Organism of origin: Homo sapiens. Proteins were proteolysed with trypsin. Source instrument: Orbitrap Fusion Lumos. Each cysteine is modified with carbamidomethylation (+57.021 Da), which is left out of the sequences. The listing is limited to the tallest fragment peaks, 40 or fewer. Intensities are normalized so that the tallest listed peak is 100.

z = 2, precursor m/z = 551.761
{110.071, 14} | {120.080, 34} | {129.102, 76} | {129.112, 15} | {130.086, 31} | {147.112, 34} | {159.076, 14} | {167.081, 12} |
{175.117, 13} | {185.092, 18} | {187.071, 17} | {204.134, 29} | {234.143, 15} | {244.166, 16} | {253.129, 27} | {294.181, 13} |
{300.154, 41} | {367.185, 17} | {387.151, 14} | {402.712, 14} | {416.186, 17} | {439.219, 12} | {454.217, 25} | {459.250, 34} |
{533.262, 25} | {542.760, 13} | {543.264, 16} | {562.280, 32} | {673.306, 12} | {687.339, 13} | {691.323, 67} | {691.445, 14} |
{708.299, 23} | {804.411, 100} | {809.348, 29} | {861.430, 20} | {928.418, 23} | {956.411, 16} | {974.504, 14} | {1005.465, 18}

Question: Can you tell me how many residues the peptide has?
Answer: Residue count: 9.

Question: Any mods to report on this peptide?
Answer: No, there is none to report.

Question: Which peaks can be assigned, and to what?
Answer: y1 +K = 147.112, y2 +F = 294.181, y5 +YET = 687.339, b4 = 416.186, b6 +YE = 708.299, b7 +T = 809.348, b8 +F = 956.411, y1-H2O = 129.102, y1-NH3 = 130.086, y8-H2O = 928.418, a1 = 129.112, parent-H2O^2 = 542.760, Imm-F = 120.080, parent-H2O^2 isotope = 543.264

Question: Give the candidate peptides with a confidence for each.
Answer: RGSDYETFK
Conf.: 99%

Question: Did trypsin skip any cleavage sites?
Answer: After R1; 1 in total.

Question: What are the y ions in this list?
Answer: y1, y2 and y5.